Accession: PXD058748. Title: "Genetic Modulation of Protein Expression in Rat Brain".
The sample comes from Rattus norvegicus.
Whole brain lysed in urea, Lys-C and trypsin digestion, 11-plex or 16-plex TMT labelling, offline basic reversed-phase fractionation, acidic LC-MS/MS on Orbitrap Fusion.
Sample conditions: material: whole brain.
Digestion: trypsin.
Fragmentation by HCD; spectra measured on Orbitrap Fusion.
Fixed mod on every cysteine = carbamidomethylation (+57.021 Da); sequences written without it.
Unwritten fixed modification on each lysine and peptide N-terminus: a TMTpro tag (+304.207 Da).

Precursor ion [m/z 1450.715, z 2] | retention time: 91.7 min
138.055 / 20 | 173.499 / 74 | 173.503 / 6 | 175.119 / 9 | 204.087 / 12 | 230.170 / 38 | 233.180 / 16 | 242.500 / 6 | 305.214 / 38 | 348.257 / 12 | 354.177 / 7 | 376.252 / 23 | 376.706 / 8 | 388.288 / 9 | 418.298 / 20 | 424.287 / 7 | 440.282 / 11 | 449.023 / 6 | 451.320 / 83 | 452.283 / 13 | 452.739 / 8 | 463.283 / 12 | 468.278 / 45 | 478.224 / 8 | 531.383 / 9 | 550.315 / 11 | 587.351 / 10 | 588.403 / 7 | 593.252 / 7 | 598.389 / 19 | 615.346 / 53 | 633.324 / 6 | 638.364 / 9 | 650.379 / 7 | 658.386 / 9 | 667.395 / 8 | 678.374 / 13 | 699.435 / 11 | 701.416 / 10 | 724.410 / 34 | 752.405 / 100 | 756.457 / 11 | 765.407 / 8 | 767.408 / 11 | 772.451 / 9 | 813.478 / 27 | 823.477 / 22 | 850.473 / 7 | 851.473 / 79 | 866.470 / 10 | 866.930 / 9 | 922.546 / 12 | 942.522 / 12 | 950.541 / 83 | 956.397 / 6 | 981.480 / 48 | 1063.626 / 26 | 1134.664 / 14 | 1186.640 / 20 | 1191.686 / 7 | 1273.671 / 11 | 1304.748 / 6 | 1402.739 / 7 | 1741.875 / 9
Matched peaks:
* 451.320 = y1 +K
* 701.416 = y3 +SY
* 772.451 = y4 +A
* 376.252 = b1 +A
* 463.283 = b2 +S
* 550.315 = b3 +S
* 678.374 = b4 +Q
* 765.407 = b5 +S
* 981.480 = b7 +TD
* 348.257 = a1
* 650.379 = a4
* 305.214 = intact tag
Top hit: ASSQSTDPLEAM(ox)AM(ox)GSVEASYK
Assignment confidence: fairly high
Alternative assignments: -
Monoisotopic mass: 2899.4076 Da
Share of listed intensity explained: 22%
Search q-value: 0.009
Precursor neutral mass: 2899.415 Da
Stretches of unproven order: T6-D7, P8-E18, S20-Y21